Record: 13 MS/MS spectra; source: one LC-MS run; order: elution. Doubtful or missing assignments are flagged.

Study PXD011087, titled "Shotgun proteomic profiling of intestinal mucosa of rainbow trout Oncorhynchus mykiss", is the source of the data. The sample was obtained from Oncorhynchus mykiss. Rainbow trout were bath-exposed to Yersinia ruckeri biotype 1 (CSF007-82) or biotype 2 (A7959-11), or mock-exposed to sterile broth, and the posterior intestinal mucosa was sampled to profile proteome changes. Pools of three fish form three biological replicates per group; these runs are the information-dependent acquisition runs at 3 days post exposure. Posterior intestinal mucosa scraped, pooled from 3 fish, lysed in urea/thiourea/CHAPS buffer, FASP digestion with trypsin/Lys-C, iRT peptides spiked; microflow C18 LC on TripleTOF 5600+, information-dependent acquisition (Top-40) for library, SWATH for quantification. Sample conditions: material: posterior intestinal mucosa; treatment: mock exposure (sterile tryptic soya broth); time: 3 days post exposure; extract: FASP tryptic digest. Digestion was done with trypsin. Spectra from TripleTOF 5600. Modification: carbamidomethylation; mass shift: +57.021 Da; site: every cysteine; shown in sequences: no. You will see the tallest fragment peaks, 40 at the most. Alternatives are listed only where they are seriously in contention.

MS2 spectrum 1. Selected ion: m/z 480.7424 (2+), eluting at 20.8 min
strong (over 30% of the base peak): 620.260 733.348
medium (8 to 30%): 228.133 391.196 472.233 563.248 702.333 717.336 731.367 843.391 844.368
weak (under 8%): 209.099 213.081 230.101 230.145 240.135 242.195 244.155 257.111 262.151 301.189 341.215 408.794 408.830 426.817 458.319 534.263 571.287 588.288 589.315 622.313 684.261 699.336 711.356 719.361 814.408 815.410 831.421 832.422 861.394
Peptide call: VQLGGDESR
Assignment confidence: 99%
Alternative assignments: -
Interpreted peaks: 228.13 -> b2, 262.15 -> y2, 341.22 -> b3, 391.20 -> y3, 472.23 -> prec-NH3 2+, 563.25 -> y5, 620.26 -> y6, 699.34 -> b7, 733.35 -> y7, 843.39 -> y8-H2O, 844.37 -> y8-NH3, 861.39 -> y8

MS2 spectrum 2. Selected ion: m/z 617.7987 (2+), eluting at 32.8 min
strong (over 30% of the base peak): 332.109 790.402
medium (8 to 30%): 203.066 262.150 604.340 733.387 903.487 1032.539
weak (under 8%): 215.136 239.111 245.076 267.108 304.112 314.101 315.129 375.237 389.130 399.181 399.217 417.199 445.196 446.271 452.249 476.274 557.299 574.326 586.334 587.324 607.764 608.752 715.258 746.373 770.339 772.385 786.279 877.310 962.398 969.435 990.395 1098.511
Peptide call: SDEIGEQTLSR
Assignment confidence: 99%
Alternative assignments: -
Interpreted peaks: 203.07 -> b2, 245.08 -> internal DE, 262.15 -> y2, 304.11 -> a3, 314.10 -> b3-H2O, 315.13 -> internal GEQ, 332.11 -> b3, 375.24 -> y3, 417.20 -> a4, 445.20 -> b4, 452.25 -> y8 2+, 476.27 -> y4, 586.33 -> y5-H2O, 587.32 -> y5-NH3, 604.34 -> y5, 733.39 -> y6, 772.39 -> y7-H2O, 790.40 -> y7, 903.49 -> y8, 1032.54 -> y9

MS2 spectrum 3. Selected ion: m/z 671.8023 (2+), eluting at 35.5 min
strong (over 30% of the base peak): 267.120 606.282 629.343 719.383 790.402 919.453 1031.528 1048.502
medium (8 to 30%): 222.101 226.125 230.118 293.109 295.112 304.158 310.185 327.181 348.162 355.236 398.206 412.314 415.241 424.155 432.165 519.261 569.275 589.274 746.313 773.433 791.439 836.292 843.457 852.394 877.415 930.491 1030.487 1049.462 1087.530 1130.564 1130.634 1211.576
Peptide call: MYEEALSTNER
Assignment confidence: 99%
Alternative assignments: -
Protein's organism: Oncorhynchus mykiss
Interpreted peaks: 267.12 -> a2, 295.11 -> b2, 304.16 -> y2, 424.16 -> b3, 519.26 -> y4, 606.28 -> y5, 790.40 -> y7, 919.45 -> y8, 1030.49 -> y9-H2O, 1048.50 -> y9, 1211.58 -> y10

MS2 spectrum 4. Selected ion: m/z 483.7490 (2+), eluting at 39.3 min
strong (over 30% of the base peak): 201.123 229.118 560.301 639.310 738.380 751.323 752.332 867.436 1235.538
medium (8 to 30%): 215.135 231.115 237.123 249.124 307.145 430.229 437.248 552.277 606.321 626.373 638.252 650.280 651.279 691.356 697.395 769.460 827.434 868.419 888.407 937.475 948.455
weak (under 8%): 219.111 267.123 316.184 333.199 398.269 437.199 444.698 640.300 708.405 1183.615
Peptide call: VEVSDYVR
Assignment confidence: 99%
Alternative assignments: -
Interpreted peaks: 201.12 -> a2, 229.12 -> b2, 437.25 -> y3, 552.28 -> y4, 639.31 -> y5, 738.38 -> y6

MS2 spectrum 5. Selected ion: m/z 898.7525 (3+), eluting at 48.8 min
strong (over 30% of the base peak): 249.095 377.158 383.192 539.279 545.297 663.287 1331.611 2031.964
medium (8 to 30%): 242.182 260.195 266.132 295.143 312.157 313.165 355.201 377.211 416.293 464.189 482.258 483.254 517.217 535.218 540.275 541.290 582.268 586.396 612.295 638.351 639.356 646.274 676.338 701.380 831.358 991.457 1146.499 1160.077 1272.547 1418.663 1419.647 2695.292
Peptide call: [Gln->pyro-Glu]-QHQSAQPAFNALSPDKEADMPATEK
Assignment confidence: 99%
Alternative assignments: -
Interpreted peaks: 249.10 -> b2, 377.16 -> b3, 464.19 -> b4, 517.22 -> b5-H2O, 535.22 -> b5, 545.30 -> y5, 582.27 -> b11 2+, 663.29 -> b6, 676.34 -> y6, 831.36 -> b8, 991.46 -> y9, 1146.50 -> b11-NH3, 1331.61 -> y12, 1418.66 -> y13, 2031.96 -> y19

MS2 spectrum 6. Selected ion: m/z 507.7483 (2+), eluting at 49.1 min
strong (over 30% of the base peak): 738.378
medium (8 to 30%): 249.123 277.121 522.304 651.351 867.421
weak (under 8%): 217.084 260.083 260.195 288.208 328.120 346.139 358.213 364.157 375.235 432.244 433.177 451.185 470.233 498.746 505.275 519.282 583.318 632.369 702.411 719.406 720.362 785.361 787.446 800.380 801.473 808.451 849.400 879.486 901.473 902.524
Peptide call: FESEFSIR
Assignment confidence: 99%
Alternative assignments: -
Interpreted peaks: 217.08 -> internal ES, 249.12 -> a2, 277.12 -> b2, 288.21 -> y2, 346.14 -> b3-H2O, 358.21 -> y3-NH3, 364.16 -> b3, 375.24 -> y3, 451.19 -> internal SEFS, 498.75 -> prec-H2O 2+, 505.28 -> y4-NH3, 522.30 -> y4, 651.35 -> y5, 720.36 -> y6-H2O, 738.38 -> y6, 849.40 -> y7-H2O, 867.42 -> y7

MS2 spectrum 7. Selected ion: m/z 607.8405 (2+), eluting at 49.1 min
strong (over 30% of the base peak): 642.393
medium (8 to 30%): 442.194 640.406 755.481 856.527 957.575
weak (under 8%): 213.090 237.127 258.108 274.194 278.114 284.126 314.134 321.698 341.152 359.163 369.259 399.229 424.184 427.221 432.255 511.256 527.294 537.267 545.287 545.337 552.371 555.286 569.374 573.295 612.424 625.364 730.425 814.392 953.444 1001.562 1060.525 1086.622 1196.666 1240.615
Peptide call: GAETTLPLSAVR
Assignment confidence: 99%
Alternative assignments: -
Interpreted peaks: 258.11 -> b3, 321.70 -> y6 2+, 341.15 -> b4-H2O, 359.16 -> b4, 432.26 -> y4, 442.19 -> b5-H2O, 545.34 -> y5, 555.29 -> b6-H2O, 573.30 -> b6, 625.36 -> y6-NH3, 642.39 -> y6, 755.48 -> y7, 856.53 -> y8, 957.58 -> y9, 1086.62 -> y10

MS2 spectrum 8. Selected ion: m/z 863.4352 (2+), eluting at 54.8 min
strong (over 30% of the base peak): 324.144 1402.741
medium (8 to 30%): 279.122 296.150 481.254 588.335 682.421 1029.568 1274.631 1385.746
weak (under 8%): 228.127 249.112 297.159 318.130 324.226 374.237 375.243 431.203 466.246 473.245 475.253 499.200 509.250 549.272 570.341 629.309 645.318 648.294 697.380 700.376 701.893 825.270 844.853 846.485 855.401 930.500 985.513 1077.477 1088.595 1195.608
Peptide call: HWPFEVINDSTRPK
Assignment confidence: 90%
Alternative assignments: -
Interpreted peaks: 296.15 -> a2, 324.14 -> b2, 570.34 -> y5-H2O, 588.34 -> y5, 930.50 -> y8, 1029.57 -> y9, 1402.74 -> y12

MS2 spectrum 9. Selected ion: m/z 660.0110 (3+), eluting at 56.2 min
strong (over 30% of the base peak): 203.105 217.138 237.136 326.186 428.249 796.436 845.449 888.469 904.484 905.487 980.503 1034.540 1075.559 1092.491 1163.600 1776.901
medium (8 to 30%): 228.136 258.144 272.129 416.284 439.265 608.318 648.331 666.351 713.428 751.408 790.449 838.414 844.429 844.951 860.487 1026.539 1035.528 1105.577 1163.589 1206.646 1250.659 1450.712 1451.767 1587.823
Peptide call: TTSGIQQVHMVTQQLHVA
Assignment confidence: 90%
Alternative assignments: -
Protein's organism: Oncorhynchus mykiss
Interpreted peaks: 203.11 -> b2, 258.14 -> internal SGI, 272.13 -> b3-H2O, 326.19 -> y3, 439.27 -> y4, 796.44 -> y7, 844.95 -> y15 2+, 888.47 -> y16 2+, 1026.54 -> y9, 1163.60 -> y10

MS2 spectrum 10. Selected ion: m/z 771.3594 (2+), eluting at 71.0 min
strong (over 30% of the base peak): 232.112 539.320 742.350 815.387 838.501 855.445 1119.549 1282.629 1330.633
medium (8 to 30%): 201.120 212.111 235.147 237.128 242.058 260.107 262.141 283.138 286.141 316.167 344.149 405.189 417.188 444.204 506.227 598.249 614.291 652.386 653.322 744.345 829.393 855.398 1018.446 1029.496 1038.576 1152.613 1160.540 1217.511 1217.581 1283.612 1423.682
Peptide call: CVYTYLQEFYR
Assignment confidence: 65%
Alternative assignments: CVYTYIQEFYR (confidence 35%)
Interpreted peaks, taking the likeliest candidate: 232.11 -> a2, 260.11 -> b2, 614.29 -> y4, 742.35 -> y5, 855.45 -> y6, 1119.55 -> y8, 1282.63 -> y9

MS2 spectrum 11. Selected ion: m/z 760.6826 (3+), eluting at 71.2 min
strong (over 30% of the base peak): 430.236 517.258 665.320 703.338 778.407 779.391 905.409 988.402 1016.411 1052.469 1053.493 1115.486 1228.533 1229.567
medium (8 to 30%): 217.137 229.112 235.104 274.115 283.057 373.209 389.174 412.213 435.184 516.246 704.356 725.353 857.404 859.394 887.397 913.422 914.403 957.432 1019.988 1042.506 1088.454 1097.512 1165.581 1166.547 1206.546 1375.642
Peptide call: [Acetyl]-AEEEETREVLFSDWSGPEK
Assignment confidence: 90%
Alternative assignments: -
Interpreted peaks: 373.21 -> y3, 412.21 -> y4-H2O, 430.24 -> y4, 435.18 -> b7-H2O 2+, 517.26 -> y5, 703.34 -> y6, 887.40 -> y8-H2O, 905.41 -> y8, 1016.41 -> b8, 1052.47 -> y9, 1115.49 -> b9, 1375.64 -> b11

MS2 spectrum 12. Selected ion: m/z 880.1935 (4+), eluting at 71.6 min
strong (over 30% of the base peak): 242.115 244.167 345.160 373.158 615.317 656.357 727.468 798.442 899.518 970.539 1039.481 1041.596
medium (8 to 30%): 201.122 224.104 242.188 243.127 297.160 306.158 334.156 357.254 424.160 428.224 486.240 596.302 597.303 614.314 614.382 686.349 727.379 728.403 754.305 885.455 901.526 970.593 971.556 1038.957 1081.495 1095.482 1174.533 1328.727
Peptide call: KLPSGMPSSLETFYGDHNDISSIAAGDLKELPK
Assignment confidence: 90%
Alternative assignments: -
Interpreted peaks: 201.12 -> internal SL, 224.10 -> internal PSG-H2O, 242.12 -> internal PSG, 242.19 -> b2, 244.17 -> y2, 357.25 -> y3, 424.16 -> internal GDHN, 597.30 -> b6-NH3, 614.38 -> y5, 656.36 -> y13-NH3 2+, 727.47 -> y6, 885.46 -> b9, 899.52 -> y8, 970.54 -> y9, 1038.96 -> b19 2+, 1041.60 -> y10, 1328.73 -> y13

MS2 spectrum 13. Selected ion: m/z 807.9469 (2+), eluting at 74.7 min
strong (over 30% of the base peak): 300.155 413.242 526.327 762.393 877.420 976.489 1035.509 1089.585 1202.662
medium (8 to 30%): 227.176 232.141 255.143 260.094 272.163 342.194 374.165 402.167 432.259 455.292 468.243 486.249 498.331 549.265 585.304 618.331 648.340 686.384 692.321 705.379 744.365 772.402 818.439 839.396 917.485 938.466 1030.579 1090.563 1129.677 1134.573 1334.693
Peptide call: ADIILLVDGSWSIGR
Assignment confidence: 99%
Alternative assignments: -
Interpreted peaks: 227.18 -> internal II, 232.14 -> y2, 272.16 -> a3, 300.16 -> b3, 413.24 -> b4, 432.26 -> y4, 455.29 -> internal DIIL, 498.33 -> a5, 526.33 -> b5, 705.38 -> y6, 762.39 -> y7, 877.42 -> y8, 976.49 -> y9, 1202.66 -> y11